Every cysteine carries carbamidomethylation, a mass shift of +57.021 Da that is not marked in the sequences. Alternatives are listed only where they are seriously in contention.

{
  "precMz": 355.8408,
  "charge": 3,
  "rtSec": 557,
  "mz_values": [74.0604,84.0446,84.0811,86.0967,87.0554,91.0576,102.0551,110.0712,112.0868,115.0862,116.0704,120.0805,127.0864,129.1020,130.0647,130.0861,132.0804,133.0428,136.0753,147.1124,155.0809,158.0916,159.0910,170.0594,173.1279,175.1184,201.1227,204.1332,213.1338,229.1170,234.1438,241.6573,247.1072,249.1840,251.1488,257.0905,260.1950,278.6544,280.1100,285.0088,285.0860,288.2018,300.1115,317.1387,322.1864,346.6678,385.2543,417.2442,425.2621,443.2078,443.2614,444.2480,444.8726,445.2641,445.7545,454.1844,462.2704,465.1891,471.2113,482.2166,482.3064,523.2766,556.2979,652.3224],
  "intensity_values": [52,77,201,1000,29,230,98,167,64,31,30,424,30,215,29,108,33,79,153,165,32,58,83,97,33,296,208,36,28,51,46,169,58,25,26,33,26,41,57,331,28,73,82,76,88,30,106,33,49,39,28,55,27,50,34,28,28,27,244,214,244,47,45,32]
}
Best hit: CRPGICFR
Reliability: firm
Elemental formula: C44H72N16O11S2
Precursor error: -0.2 ppm
Intensity explained: 41%
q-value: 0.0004
Source protein: 3'-5' RNA helicase YTHDC2 (YTHDC2, Q9H6S0)
Location: 743-750
Precursor neutral mass: 1064.501 Da
Order not shown by the fragments: C1-R2
Explained peaks: 175.1184 is y1+, 322.1864 is y2+, 482.2166 is y3+, 652.3224 is y5+, 317.1387 is b2+, 471.2113 is b4+, 158.0916 is y1-NH3+, 465.1891 is y3-NH3+, 300.1115 is b2-NH3+, 454.1844 is b4-NH3+, 133.0428 is a1+, 86.0967 is imm. L/I, 112.0868 is imm. R-NH3, 120.0805 is imm. F

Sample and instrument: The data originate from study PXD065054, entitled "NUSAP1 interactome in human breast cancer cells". The sample analysed here came from Homo sapiens. Conditions of this sample: strain: MDA-MB-231; material: cell lysate; genotype: stable Flag-NUSAP1 expression; health: triple-negative breast cancer; treatment: MG132; dose: 10 µM; time: 6 h; extract: anti-Flag immunoprecipitation. Digest: trypsin. The spectra come from Q Exactive HF, and fragmentation was by HCD.